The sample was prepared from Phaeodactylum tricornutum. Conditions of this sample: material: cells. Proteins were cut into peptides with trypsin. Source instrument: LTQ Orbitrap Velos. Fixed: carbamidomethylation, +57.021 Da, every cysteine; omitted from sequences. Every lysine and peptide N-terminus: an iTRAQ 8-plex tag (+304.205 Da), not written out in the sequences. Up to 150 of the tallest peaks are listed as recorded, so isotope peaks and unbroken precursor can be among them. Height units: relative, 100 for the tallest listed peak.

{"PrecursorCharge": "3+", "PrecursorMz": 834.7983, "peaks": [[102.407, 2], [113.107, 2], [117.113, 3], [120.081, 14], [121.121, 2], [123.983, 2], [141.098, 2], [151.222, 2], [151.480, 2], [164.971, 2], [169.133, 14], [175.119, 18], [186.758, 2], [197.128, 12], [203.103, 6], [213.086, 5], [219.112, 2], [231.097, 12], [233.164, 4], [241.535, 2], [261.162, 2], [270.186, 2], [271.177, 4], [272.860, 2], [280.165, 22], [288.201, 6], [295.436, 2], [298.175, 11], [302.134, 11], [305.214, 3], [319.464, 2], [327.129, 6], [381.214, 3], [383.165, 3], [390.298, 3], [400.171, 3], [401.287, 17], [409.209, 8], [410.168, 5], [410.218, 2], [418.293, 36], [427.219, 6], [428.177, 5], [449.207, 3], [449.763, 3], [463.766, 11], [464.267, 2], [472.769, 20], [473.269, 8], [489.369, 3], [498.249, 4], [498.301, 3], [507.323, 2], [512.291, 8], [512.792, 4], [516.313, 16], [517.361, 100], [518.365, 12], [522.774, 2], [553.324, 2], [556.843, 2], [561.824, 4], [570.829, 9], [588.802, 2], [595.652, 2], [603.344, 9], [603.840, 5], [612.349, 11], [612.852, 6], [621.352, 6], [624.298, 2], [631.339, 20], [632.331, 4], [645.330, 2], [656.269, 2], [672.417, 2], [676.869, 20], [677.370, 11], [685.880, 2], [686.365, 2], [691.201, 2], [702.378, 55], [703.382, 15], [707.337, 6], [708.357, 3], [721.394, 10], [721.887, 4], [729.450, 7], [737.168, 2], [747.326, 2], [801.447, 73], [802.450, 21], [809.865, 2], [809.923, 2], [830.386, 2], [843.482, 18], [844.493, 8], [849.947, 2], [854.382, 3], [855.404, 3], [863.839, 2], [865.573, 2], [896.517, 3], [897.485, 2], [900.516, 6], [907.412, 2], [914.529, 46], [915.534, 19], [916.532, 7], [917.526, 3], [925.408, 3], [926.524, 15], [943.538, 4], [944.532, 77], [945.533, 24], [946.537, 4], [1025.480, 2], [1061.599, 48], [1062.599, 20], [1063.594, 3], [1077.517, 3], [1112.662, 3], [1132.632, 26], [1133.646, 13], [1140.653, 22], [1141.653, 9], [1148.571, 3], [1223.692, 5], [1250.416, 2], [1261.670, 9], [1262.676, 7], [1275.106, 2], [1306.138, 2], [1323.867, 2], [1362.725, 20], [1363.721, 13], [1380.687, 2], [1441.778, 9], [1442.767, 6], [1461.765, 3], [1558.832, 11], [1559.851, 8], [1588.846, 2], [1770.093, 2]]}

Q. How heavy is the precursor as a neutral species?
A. Result 2501.373 Da; calc: (m/z − 1.00728) × 3.

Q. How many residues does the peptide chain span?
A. 20 residues in total.

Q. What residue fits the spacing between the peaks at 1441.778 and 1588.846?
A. Gap: 147.068 | Match: phenylalanine (F) | Residue mass: 147.068

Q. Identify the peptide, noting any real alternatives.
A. {"IVPDNTPVTEAFLVADDILR": 0.99}

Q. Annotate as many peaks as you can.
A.
* 113.107 = tag reporter
* 117.113 = tag reporter
* 121.121 = tag reporter
* 169.133 = int. VP-CO
* 175.119 = y1
* 197.128 = int. VP
* 203.103 = int. TE-CO
* 213.086 = int. PD
* 219.112 = int. AF
* 231.097 = int. TE
* 271.177 = y2-NH3
* 280.165 = int. TPV-H2O
* 288.201 = y2
* 298.175 = int. TPV
* 302.134 = int. TEA
* 305.214 = whole tag
* 327.129 = int. PDN
* 390.298 = a1
* 401.287 = y3
* 418.293 = b1
* 427.219 = int. PVTE
* 428.177 = int. PDNT
* 489.369 = a2
* 498.301 = y4-H2O
* 516.313 = y4
* 517.361 = b2
* 518.365 = b2 isotope
* 624.298 = int. PDNTPV
* 631.339 = y5
* 702.378 = y6
* 703.382 = y6 isotope
* 729.450 = b4
* 801.447 = y7
* 802.450 = y7 isotope
* 843.482 = b5
* 844.493 = b5 isotope
* 896.517 = y8-H2O
* 897.485 = y8-NH3
* 914.529 = y8
* 915.534 = y8 isotope
* 916.532 = a6
* 926.524 = b6-H2O
* 944.532 = b6
* 945.533 = b6 isotope
* 946.537 = b6 2nd isotope
* 1061.599 = y9
* 1062.599 = y9 isotope
* 1063.594 = y9 2nd isotope
* 1112.662 = a8
* 1132.632 = y10
* 1140.653 = b8
* 1141.653 = b8 isotope
* 1223.692 = b9-H2O
* 1261.670 = y11
* 1262.676 = y11 isotope
* 1362.725 = y12
* 1363.721 = y12 isotope
* 1441.778 = b11
* 1461.765 = y13
* 1558.832 = y14
* 1588.846 = b12

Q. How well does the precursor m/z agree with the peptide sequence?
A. m/z calculated: 834.7967. Resulting error: +1.9 ppm.

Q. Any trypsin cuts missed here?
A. None present.